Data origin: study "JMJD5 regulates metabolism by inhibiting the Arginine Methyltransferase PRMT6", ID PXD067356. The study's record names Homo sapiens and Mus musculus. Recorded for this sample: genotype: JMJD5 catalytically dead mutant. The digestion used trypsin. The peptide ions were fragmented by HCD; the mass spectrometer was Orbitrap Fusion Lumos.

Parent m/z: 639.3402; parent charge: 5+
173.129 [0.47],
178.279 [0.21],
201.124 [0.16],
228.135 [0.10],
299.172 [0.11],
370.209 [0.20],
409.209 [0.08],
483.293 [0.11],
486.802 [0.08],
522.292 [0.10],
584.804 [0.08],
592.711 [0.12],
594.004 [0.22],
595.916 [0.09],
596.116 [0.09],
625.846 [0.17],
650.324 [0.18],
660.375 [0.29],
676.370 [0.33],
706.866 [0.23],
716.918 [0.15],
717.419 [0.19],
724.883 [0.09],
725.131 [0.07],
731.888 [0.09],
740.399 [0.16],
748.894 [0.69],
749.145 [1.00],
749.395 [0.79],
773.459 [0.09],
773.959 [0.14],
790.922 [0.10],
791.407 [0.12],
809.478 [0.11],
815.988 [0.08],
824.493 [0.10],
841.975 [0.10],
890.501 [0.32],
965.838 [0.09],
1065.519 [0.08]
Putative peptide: TVPPVDIVFERDMLTQTYDLIERRGTK [0.90]
Molecular formula: C141H230N38O44S
Monoisotopic mass: 3191.6649 Da
Cleavages seen: 8 of 26
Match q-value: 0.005
Protein's organism: Homo sapiens
Precursor neutral mass: 3191.665 Da
Ions assigned: 173.13: a2, 201.12: b2, 409.21: PPVD internal, 486.80: y8 2+, 522.29: PPVDI internal, 625.85: y10 2+, 676.37: y11 2+, 731.89: y12-NH3 2+, 740.40: y12 2+, 790.92: y13 2+, 791.41: y19 3+, 965.84: y24 3+